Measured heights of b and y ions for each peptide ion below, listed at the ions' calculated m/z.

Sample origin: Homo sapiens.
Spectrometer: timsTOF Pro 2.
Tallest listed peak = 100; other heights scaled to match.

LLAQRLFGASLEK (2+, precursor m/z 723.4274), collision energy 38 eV
<pre>
276.155   42 y2
582.372   46 b5
604.330   46 y6
751.398   36 y7
842.525   44 b7
864.483   31 y8
970.583   42 b9
1057.615   32 b10
1170.699   100 b11
1219.679   19 y11
1299.742   27 b12
</pre>

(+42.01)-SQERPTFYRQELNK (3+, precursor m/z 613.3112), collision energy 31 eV
<pre>
374.240   49 y3
543.252   40 b4
599.814   45 y9^2+
604.296   70 b9^2+
631.341   18 y5
648.341   49 y10^2+
668.326   58 b10^2+
732.847   100 b11^2+
741.353   17 b6
787.442   30 y6
789.389   62 b12^2+
790.913   31 y12^2+
846.410   44 b13^2+
854.942   44 y13^2+
888.421   46 b7
1051.484   15 b8
1097.574   16 y8
</pre>

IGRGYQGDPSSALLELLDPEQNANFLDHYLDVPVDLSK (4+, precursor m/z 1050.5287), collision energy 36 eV
<pre>
329.692   53 y6^2+
651.826   74 b13^2+
658.377   28 y6
708.367   43 b14^2+
772.889   51 b15^2+
829.431   5 b16^2+
830.933   36 y14^2+
847.406   38 b8
885.973   30 b17^2+
943.486   100 b18^2+
944.458   54 b9
980.494   39 y17^2+
1044.523   5 y18^2+
1157.571   49 y20^2+
1177.585   46 b22^2+
1215.085   12 y21^2+
1271.627   61 y22^2+
1302.644   29 b13
1392.690   40 y24^2+
1400.201   22 b26^2+
</pre>

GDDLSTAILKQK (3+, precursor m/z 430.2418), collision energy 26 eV
<pre>
275.171   46 y2
401.263   100 y7^2+
403.266   52 y3
444.779   95 y8^2+
501.321   66 y9^2+
516.350   74 y4
558.835   68 y10^2+
629.434   29 y5
700.472   30 y6
801.519   5 y7
888.551   75 y8
</pre>

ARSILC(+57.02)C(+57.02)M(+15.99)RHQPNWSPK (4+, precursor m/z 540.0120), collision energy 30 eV
<pre>
244.166   59 y2
271.176   44 b5^2+
315.178   42 b3
331.198   41 y3
364.690   75 y6^2+
428.262   79 b4
517.277   100 y4
541.346   9 b5
582.775   81 b9^2+
631.320   37 y5
651.305   54 b10^2+
715.334   80 b11^2+
728.373   61 y6
728.832   39 y11^2+
808.848   33 y12^2+
820.882   37 b13^2+
861.407   10 b7
913.922   17 b14^2+
957.438   42 b15^2+
</pre>

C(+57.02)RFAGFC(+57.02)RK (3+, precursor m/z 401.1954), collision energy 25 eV
<pre>
232.126   50 y3^2+
303.214   24 y2
305.660   23 y4^2+
317.139   46 b2
334.171   50 y5^2+
369.689   30 y6^2+
443.224   40 y7^2+
463.245   43 y3
464.207   53 b3
535.245   38 b4
592.266   100 b5
610.313   54 y4
667.334   58 y5
738.372   10 y6
739.334   23 b6
899.365   7 b7
</pre>

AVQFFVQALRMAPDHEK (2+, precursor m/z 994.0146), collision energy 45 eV
<pre>
528.241   72 y4
593.308   58 b5
625.294   45 y5
696.331   100 y6
820.435   94 b7
983.473   58 y8
1295.652   9 y11
1362.735   36 b12
1541.789   50 y13
</pre>

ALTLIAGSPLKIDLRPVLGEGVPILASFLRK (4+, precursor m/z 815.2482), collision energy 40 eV
<pre>
399.260   39 b4
417.763   46 y7^2+
512.344   16 b5
522.832   100 y9^2+
583.381   23 b6
640.403   10 b7
647.392   41 b13^2+
650.398   26 y5
721.436   41 y6
727.435   25 b8
781.985   23 b15^2+
834.520   19 y7
936.588   34 b18^2+
947.604   32 y8
965.098   39 b19^2+
983.104   26 y18^2+
1044.656   22 y9
1058.130   26 b21^2+
1107.665   31 b22^2+
1200.746   24 y11
1212.733   34 b24^2+
1269.275   42 b25^2+
1293.778   25 b13
</pre>

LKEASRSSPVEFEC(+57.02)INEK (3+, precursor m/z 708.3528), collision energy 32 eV
<pre>
242.186   43 b2
371.229   37 b3
390.198   56 y3
430.235   77 b8^2+
470.216   52 y7^2+
478.762   60 b9^2+
503.282   42 y4
528.296   73 b10^2+
529.298   56 b5
592.817   55 b11^2+
632.798   63 y10^2+
663.313   45 y5
666.351   100 b12^2+
730.873   67 b13^2+
792.356   85 y6
810.888   51 b14^2+
859.463   26 b8
876.915   68 y15^2+
939.424   73 y7
941.436   83 y16^2+
1005.483   34 y17^2+
1055.584   43 b10
1068.467   11 y8
1184.627   21 b11
1264.588   35 y10
1331.695   46 b12
</pre>

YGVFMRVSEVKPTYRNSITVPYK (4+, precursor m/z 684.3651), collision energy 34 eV
<pre>
221.092   79 b2
407.229   88 y3
584.795   47 b10^2+
620.838   85 y10^2+
671.362   83 y11^2+
719.888   100 y12^2+
754.370   66 b6
807.461   78 y7
940.471   68 b8
941.507   94 y16^2+
1008.012   7 b17^2+
1069.514   39 b9
1115.078   43 b19^2+
1164.612   69 b20^2+
1168.582   54 b10
1296.677   57 b11
</pre>